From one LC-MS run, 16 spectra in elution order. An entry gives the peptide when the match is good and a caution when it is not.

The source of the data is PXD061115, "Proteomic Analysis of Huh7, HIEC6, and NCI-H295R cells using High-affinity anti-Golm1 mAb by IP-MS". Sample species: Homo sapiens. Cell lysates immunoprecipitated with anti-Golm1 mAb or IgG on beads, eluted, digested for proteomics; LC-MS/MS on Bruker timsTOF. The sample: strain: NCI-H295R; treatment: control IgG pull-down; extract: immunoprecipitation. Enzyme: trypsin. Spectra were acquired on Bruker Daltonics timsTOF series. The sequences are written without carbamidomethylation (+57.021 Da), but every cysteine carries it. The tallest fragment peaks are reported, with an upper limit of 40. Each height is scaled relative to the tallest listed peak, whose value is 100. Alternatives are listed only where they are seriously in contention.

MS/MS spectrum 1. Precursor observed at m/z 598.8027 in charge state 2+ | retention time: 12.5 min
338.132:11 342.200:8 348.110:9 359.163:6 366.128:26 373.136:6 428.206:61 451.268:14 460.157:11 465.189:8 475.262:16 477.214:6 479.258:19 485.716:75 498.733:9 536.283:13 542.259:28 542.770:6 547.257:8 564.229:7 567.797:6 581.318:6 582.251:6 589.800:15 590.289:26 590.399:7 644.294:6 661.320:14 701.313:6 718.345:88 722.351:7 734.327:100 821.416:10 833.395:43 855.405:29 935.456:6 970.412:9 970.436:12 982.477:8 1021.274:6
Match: LLDHGADVNSR [0.99]
Error: -3.1 ppm; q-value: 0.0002
Marked peaks:
338.132 11 ?
342.200 8 b3
348.110 9 ?
359.163 6 y3-NH3
366.128 26 ?
373.136 6 ?
428.206 61 y8^2+
451.268 14 a4
460.157 11 ?
465.189 8 ?
475.262 16 y4
477.214 6 y9-NH3^2+
479.258 19 b4
485.716 75 y9^2+
498.733 9 ?
536.283 13 b5
542.259 28 y10^2+
542.770 6 ?
547.257 8 ?
564.229 7 ?
567.797 6 ?
581.318 6 ?
582.251 6 ?
589.800 15 prec-H2O^2+
590.289 26 y5
590.399 7 ?
644.294 6 y6-NH3
661.320 14 y6
701.313 6 y7-NH3
718.345 88 y7
722.351 7 b7
734.327 100 ?
821.416 10 b8
833.395 43 ?
855.405 29 y8
935.456 6 b9
970.412 9 ?
970.436 12 y9
982.477 8 ?
1021.274 6 ?

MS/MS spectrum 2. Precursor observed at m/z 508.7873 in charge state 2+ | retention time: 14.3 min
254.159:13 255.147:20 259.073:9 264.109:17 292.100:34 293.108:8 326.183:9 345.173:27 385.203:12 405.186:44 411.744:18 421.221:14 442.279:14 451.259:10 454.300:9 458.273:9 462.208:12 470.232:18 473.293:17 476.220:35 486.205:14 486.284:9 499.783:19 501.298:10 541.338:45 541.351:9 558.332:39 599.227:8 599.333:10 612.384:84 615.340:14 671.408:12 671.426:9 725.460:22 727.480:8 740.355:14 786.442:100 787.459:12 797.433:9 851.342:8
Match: N(-nh3)GHLAVVAPR [0.35]
Marked peaks:
254.159 13 y2-H2O
255.147 20 y2-NH3
259.073 9 ?
264.109 17 a3
292.100 34 b3
293.108 8 ?
326.183 9 y3-NH3
345.173 27 ?
385.203 12 ?
405.186 44 b4
411.744 18 ?
421.221 14 ?
442.279 14 y4
451.259 10 ?
454.300 9 ?
458.273 9 ?
462.208 12 ?
470.232 18 ?
473.293 17 ?
476.220 35 b5
486.205 14 ?
486.284 9 ?
499.783 19 prec-H2O^2+
501.298 10 ?
541.338 45 ?
541.351 9 y5
558.332 39 ?
599.227 8 ?
599.333 10 ?
612.384 84 y6
615.340 14 ?
671.408 12 ?
671.426 9 ?
725.460 22 y7
727.480 8 ?
740.355 14 ?
786.442 100 ?
787.459 12 ?
797.433 9 ?
851.342 8 ?

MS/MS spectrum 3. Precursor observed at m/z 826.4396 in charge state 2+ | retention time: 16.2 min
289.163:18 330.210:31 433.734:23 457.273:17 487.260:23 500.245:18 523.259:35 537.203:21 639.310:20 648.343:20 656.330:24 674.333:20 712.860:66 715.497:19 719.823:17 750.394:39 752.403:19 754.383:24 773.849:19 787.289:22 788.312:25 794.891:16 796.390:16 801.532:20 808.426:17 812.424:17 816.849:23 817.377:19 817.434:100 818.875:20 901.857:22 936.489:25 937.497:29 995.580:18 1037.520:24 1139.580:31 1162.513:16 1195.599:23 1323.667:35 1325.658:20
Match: KVTQGTTSVVQSFNR [0.99]
Error: -2.6 ppm; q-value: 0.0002
Marked peaks:
289.163 18 y2
330.210 31 ?
433.734 23 ?
457.273 17 b4
487.260 23 ?
500.245 18 ?
523.259 35 y4
537.203 21 ?
639.310 20 ?
648.343 20 ?
656.330 24 ?
674.333 20 ?
712.860 66 y13^2+
715.497 19 ?
719.823 17 ?
750.394 39 y6
752.403 19 ?
754.383 24 ?
773.849 19 ?
787.289 22 ?
788.312 25 ?
794.891 16 ?
796.390 16 ?
801.532 20 ?
808.426 17 ?
812.424 17 ?
816.849 23 ?
817.377 19 ?
817.434 100 prec-H2O^2+
818.875 20 ?
901.857 22 ?
936.489 25 y8
937.497 29 y8 isotope
995.580 18 ?
1037.520 24 y9
1139.580 31 ?
1162.513 16 ?
1195.599 23 y11
1323.667 35 y12
1325.658 20 ?

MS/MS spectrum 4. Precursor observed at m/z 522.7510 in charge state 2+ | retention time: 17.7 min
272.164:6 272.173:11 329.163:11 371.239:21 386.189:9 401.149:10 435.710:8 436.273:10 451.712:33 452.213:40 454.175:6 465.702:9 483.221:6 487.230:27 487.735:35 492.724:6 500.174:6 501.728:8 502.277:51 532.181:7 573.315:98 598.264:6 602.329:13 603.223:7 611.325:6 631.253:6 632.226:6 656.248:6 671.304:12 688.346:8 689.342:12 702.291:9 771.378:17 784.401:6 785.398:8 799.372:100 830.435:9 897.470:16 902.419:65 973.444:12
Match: AAMT(-h2o)DAMVPR [0.85]; else AAMTD(-h2o)AMVPR [0.05]
Error: -1.7 ppm; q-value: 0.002
Marked peaks (top candidate):
272.164 6 ?
272.173 11 y2
329.163 11 ?
371.239 21 y3
386.189 9 y7^2+
401.149 10 internal AMT(-h2o)D
435.710 8 ?
436.273 10 ?
451.712 33 y8^2+
452.213 40 ?
454.175 6 b5-H2O
465.702 9 ?
483.221 6 ?
487.230 27 y9^2+
487.735 35 ?
492.724 6 ?
500.174 6 ?
501.728 8 ?
502.277 51 y4
532.181 7 ?
573.315 98 y5
598.264 6 ?
602.329 13 ?
603.223 7 ?
611.325 6 ?
631.253 6 ?
632.226 6 ?
656.248 6 b7-H2O
671.304 12 ?
688.346 8 y6
689.342 12 ?
702.291 9 ?
771.378 17 y7
784.401 6 ?
785.398 8 ?
799.372 100 ?
830.435 9 ?
897.470 16 ?
902.419 65 y8
973.444 12 ?

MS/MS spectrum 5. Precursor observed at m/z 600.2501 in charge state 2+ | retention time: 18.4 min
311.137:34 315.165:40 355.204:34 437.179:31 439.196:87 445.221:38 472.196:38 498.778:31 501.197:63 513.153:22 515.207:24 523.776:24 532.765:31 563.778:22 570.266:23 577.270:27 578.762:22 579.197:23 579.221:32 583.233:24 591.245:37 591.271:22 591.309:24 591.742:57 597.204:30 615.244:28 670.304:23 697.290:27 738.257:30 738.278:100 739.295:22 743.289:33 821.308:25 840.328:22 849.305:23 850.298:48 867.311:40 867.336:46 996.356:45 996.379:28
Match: YFQFQEEGK with an aluminium ion in place of three protons (+23.958 Da) (unlocalised) [0.85]
Marked peaks:
311.137 34 b2
315.165 40 y3-H2O
355.204 34 ?
437.179 31 ?
439.196 87 b3
445.221 38 ?
472.196 38 ?
498.778 31 ?
501.197 63 ?
513.153 22 ?
515.207 24 ?
523.776 24 ?
532.765 31 ?
563.778 22 ?
570.266 23 ?
577.270 27 ?
578.762 22 ?
579.197 23 ?
579.221 32 ?
583.233 24 ?
591.245 37 prec-H2O^2+
591.271 22 ?
591.309 24 ?
591.742 57 prec-NH3^2+
597.204 30 y5-NH3
615.244 28 ?
670.304 23 ?
697.290 27 b5-NH3
738.257 30 ?
738.278 100 ?
739.295 22 ?
743.289 33 y6-H2O
821.308 25 ?
840.328 22 ?
849.305 23 b6-H2O
850.298 48 b6-NH3
867.311 40 ?
867.336 46 b6
996.356 45 ?
996.379 28 b7

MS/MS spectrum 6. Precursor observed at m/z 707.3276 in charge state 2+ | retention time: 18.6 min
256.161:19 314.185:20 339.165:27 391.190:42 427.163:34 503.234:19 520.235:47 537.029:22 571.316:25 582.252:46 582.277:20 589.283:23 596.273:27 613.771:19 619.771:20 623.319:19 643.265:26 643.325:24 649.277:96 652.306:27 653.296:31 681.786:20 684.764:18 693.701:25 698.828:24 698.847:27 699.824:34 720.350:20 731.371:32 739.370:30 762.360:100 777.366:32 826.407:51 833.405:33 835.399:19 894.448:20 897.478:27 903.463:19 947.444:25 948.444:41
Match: QD(-h2o)LQNALEESER [0.85]
Error: -8.9 ppm; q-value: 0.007
Marked peaks:
256.161 19 ?
314.185 20 ?
339.165 27 b3
391.190 42 y3
427.163 34 ?
503.234 19 ?
520.235 47 y4
537.029 22 ?
571.316 25 ?
582.252 46 ?
582.277 20 ?
589.283 23 ?
596.273 27 ?
613.771 19 ?
619.771 20 ?
623.319 19 ?
643.265 26 ?
643.325 24 ?
649.277 96 y5
652.306 27 b6
653.296 31 ?
681.786 20 ?
684.764 18 ?
693.701 25 ?
698.828 24 prec-NH3^2+
698.847 27 ?
699.824 34 ?
720.350 20 ?
731.371 32 ?
739.370 30 ?
762.360 100 y6
777.366 32 ?
826.407 51 ?
833.405 33 y7
835.399 19 ?
894.448 20 b8
897.478 27 ?
903.463 19 ?
947.444 25 y8
948.444 41 ?

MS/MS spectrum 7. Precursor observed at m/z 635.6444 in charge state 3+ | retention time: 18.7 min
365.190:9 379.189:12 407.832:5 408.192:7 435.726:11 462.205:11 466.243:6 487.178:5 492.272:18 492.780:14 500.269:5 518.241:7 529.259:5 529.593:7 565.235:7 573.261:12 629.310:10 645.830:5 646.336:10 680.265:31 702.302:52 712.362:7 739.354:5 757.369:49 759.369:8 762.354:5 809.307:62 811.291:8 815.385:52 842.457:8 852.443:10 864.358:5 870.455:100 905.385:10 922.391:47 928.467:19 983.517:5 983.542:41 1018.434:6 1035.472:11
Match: QQM(ox)FENKLIKSEEIK plus an aluminium ion in place of three protons (+23.958 Da), site not determined [0.35]
Marked peaks:
365.190 9 ?
379.189 12 y6^2+
407.832 5 ?
408.192 7 ?
435.726 11 y7^2+
462.205 11 ?
466.243 6 ?
487.178 5 ?
492.272 18 y8^2+
492.780 14 ?
500.269 5 ?
518.241 7 b8^2+
529.259 5 ?
529.593 7 ?
565.235 7 ?
573.261 12 ?
629.310 10 ?
645.830 5 ?
646.336 10 ?
680.265 31 b5
702.302 52 ?
712.362 7 ?
739.354 5 y6-H2O
757.369 49 y6
759.369 8 ?
762.354 5 ?
809.307 62 ?
811.291 8 ?
815.385 52 ?
842.457 8 ?
852.443 10 y7-H2O
864.358 5 ?
870.455 100 y7
905.385 10 b7-NH3
922.391 47 b7
928.467 19 ?
983.517 5 ?
983.542 41 y8
1018.434 6 ?
1035.472 11 b8

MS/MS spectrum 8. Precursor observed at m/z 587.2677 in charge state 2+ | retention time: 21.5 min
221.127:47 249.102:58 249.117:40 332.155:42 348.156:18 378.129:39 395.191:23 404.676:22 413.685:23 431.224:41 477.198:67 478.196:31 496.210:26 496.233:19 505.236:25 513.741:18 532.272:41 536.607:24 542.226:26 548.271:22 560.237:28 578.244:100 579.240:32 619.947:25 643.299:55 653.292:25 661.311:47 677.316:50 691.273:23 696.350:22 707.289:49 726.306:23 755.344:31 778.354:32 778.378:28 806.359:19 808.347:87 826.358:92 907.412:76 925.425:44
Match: TFTVTEM(ox)VTE [0.60]
Marked peaks:
221.127 47 a2
249.102 58 ?
249.117 40 ?
332.155 42 b3-H2O
348.156 18 internal M(ox)VT
378.129 39 ?
395.191 23 ?
404.676 22 ?
413.685 23 ?
431.224 41 b4-H2O
477.198 67 y4-H2O
478.196 31 ?
496.210 26 ?
496.233 19 ?
505.236 25 ?
513.741 18 ?
532.272 41 b5-H2O
536.607 24 ?
542.226 26 ?
548.271 22 ?
560.237 28 ?
578.244 100 ?
579.240 32 ?
619.947 25 ?
643.299 55 ?
653.292 25 ?
661.311 47 b6-H2O
677.316 50 ?
691.273 23 ?
696.350 22 ?
707.289 49 y6-H2O
726.306 23 ?
755.344 31 ?
778.354 32 ?
778.378 28 ?
806.359 19 y7-H2O
808.347 87 b7-H2O
826.358 92 b7
907.412 76 b8-H2O
925.425 44 b8

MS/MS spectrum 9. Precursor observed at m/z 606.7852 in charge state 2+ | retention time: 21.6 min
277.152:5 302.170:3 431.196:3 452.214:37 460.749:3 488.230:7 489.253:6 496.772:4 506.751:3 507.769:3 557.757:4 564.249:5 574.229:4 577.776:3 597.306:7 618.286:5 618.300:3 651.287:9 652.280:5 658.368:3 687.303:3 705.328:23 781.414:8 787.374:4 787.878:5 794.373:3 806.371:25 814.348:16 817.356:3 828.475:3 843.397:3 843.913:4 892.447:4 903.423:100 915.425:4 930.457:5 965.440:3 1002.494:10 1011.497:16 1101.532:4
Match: VGELYSQCTR [0.75]
Marked peaks:
277.152 5 ?
302.170 3 ?
431.196 3 ?
452.214 37 ?
460.749 3 ?
488.230 7 ?
489.253 6 ?
496.772 4 ?
506.751 3 ?
507.769 3 ?
557.757 4 ?
564.249 5 y4
574.229 4 ?
577.776 3 ?
597.306 7 ?
618.286 5 ?
618.300 3 ?
651.287 9 y5
652.280 5 ?
658.368 3 ?
687.303 3 ?
705.328 23 ?
781.414 8 ?
787.374 4 ?
787.878 5 ?
794.373 3 ?
806.371 25 ?
814.348 16 y6
817.356 3 ?
828.475 3 ?
843.397 3 ?
843.913 4 ?
892.447 4 ?
903.423 100 ?
915.425 4 ?
930.457 5 ?
965.440 3 ?
1002.494 10 ?
1011.497 16 ?
1101.532 4 ?

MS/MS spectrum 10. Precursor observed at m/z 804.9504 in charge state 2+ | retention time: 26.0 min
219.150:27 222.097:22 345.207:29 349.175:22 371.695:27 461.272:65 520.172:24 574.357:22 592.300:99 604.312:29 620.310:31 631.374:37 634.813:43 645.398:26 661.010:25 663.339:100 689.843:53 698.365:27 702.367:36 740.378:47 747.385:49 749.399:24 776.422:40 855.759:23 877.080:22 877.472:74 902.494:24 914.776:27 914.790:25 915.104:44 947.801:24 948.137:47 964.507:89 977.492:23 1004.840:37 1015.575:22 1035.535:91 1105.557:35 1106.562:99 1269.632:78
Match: unassigned

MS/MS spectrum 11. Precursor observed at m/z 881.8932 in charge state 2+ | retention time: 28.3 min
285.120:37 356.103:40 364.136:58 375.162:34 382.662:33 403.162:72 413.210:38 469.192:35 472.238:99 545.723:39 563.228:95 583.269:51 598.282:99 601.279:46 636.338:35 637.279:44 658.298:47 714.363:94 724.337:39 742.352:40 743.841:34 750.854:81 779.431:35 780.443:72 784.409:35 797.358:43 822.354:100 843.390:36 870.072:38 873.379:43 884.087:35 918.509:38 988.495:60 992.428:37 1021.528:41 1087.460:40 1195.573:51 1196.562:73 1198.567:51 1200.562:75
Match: TQLEELEDELQATED [0.90]
Error: -4.2 ppm; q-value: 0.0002
Marked peaks:
285.120 37 ?
356.103 40 ?
364.136 58 y3
375.162 34 ?
382.662 33 ?
403.162 72 ?
413.210 38 ?
469.192 35 ?
472.238 99 b4
545.723 39 ?
563.228 95 y5
583.269 51 b5-H2O
598.282 99 ?
601.279 46 b5
636.338 35 ?
637.279 44 ?
658.298 47 y6-H2O
714.363 94 b6
724.337 39 ?
742.352 40 ?
743.841 34 ?
750.854 81 ?
779.431 35 ?
780.443 72 ?
784.409 35 ?
797.358 43 ?
822.354 100 ?
843.390 36 ?
870.072 38 ?
873.379 43 prec-NH3^2+
884.087 35 ?
918.509 38 ?
988.495 60 ?
992.428 37 ?
1021.528 41 ?
1087.460 40 ?
1195.573 51 ?
1196.562 73 ?
1198.567 51 ?
1200.562 75 b10

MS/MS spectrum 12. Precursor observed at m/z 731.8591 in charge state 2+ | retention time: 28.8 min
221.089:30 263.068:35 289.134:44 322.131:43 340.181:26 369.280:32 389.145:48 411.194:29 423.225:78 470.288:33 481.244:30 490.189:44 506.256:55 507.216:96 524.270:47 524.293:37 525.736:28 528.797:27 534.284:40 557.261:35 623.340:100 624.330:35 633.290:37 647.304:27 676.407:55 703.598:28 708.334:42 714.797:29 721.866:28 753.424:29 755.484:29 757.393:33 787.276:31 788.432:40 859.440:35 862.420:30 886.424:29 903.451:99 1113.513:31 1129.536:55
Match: GYLPEPVTVTWNS [0.60]
Marked peaks:
221.089 30 b2
263.068 35 ?
289.134 44 ?
322.131 43 ?
340.181 26 ?
369.280 32 ?
389.145 48 y3-NH3
411.194 29 ?
423.225 78 internal PEPV
470.288 33 ?
481.244 30 ?
490.189 44 y4-NH3
506.256 55 ?
507.216 96 y4
524.270 47 internal PEPVT
524.293 37 ?
525.736 28 ?
528.797 27 ?
534.284 40 ?
557.261 35 ?
623.340 100 internal PEPVTV
624.330 35 ?
633.290 37 ?
647.304 27 ?
676.407 55 ?
703.598 28 ?
708.334 42 ?
714.797 29 ?
721.866 28 ?
753.424 29 ?
755.484 29 ?
757.393 33 ?
787.276 31 ?
788.432 40 ?
859.440 35 ?
862.420 30 ?
886.424 29 y8-NH3
903.451 99 y8
1113.513 31 ?
1129.536 55 y10

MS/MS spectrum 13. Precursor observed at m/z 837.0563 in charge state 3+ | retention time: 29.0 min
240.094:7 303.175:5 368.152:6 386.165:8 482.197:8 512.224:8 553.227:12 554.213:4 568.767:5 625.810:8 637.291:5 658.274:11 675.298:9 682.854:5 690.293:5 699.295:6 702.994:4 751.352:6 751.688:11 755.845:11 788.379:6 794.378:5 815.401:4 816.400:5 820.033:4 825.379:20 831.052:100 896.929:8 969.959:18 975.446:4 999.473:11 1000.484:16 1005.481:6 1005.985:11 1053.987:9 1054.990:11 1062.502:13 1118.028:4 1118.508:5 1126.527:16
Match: EQQNAFYEILHLPNLNEEQR, carrying an aluminium ion in place of three protons (+23.958 Da) at an undetermined site [0.40]
Marked peaks:
240.094 7 b2-H2O
303.175 5 y2
368.152 6 b3-H2O
386.165 8 b3
482.197 8 b4-H2O
512.224 8 ?
553.227 12 b5-H2O
554.213 4 b5-NH3
568.767 5 ?
625.810 8 ?
637.291 5 ?
658.274 11 y5-NH3
675.298 9 y5
682.854 5 ?
690.293 5 b11-H2O^2+
699.295 6 b11^2+
702.994 4 ?
751.352 6 y18^3+
751.688 11 y18^3+ isotope
755.845 11 b12^2+
788.379 6 y6
794.378 5 ?
815.401 4 ?
816.400 5 ?
820.033 4 ?
825.379 20 ?
831.052 100 prec-H2O^3+
896.929 8 ?
969.959 18 y15^2+
975.446 4 ?
999.473 11 y8
1000.484 16 ?
1005.481 6 y16^2+
1005.985 11 y16^2+ isotope
1053.987 9 y17-NH3^2+
1054.990 11 ?
1062.502 13 y17^2+
1118.028 4 y18-NH3^2+
1118.508 5 ?
1126.527 16 y18^2+

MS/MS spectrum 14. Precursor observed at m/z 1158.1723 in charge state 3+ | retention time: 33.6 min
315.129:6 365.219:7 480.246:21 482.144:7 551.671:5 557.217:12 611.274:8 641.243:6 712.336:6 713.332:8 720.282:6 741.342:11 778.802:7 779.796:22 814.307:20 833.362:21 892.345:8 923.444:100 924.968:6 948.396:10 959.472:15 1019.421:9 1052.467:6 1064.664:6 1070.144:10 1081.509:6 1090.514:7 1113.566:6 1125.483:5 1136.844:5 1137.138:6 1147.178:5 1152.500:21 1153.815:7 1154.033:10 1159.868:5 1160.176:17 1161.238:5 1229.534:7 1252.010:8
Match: NPTDEYLDAMM(diox)NEAPGPINFTM(ox)FLTMFGEK [0.20]; else NPTDEYLDAM(diox)MNEAPGPINFTM(ox)FLTMFGEK [0.15]
Marked peaks (top candidate):
315.129 6 internal NEA
365.219 7 internal PGPI
480.246 21 y4
482.144 7 ?
551.671 5 ?
557.217 12 b5
611.274 8 y5
641.243 6 ?
712.336 6 y6
713.332 8 ?
720.282 6 b6
741.342 11 y12^2+
778.802 7 ?
779.796 22 ?
814.307 20 ?
833.362 21 b7
892.345 8 ?
923.444 100 y16^2+
924.968 6 ?
948.396 10 b8
959.472 15 ?
1019.421 9 b9
1052.467 6 ?
1064.664 6 ?
1070.144 10 ?
1081.509 6 ?
1090.514 7 ?
1113.566 6 ?
1125.483 5 ?
1136.844 5 prec-CH4SO^3+
1137.138 6 ?
1147.178 5 ?
1152.500 21 prec-NH3^3+
1153.815 7 ?
1154.033 10 ?
1159.868 5 ?
1160.176 17 ?
1161.238 5 ?
1229.534 7 ?
1252.010 8 ?

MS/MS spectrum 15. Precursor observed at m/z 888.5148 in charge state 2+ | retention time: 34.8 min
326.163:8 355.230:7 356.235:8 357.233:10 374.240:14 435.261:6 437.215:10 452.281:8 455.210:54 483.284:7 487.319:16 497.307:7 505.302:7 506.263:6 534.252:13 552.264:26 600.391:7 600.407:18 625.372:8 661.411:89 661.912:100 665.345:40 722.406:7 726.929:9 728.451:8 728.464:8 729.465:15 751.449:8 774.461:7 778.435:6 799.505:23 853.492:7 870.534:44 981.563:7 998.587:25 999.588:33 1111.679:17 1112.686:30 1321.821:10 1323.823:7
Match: ET(-h2o)LEPLIQAAQLLQVK [0.40]; else ETLE(-h2o)PLIQAAQLLQVK [0.30]; else E(-h2o)TLEPLIQAAQLLQVK [0.20]
Marked peaks (top candidate):
326.163 8 ?
355.230 7 internal LIQ
356.235 8 ?
357.233 10 ?
374.240 14 y3
435.261 6 ?
437.215 10 ?
452.281 8 ?
455.210 54 b4
483.284 7 ?
487.319 16 y4
497.307 7 ?
505.302 7 ?
506.263 6 ?
534.252 13 b5-H2O
552.264 26 b5
600.391 7 ?
600.407 18 y5
625.372 8 ?
661.411 89 y12^2+
661.912 100 y12^2+ isotope
665.345 40 b6
722.406 7 ?
726.929 9 ?
728.451 8 ?
728.464 8 y6
729.465 15 ?
751.449 8 ?
774.461 7 ?
778.435 6 b7
799.505 23 y7
853.492 7 ?
870.534 44 y8
981.563 7 y9-NH3
998.587 25 y9
999.588 33 ?
1111.679 17 y10
1112.686 30 ?
1321.821 10 y12
1323.823 7 ?

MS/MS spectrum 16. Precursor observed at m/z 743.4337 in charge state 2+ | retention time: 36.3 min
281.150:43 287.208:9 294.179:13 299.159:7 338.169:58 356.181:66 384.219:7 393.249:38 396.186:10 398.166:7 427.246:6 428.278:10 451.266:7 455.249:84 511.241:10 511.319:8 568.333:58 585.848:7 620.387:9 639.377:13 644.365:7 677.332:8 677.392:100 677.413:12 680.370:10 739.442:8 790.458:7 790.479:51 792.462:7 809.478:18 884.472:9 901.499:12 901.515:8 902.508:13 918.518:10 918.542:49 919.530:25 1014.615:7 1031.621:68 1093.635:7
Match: unassigned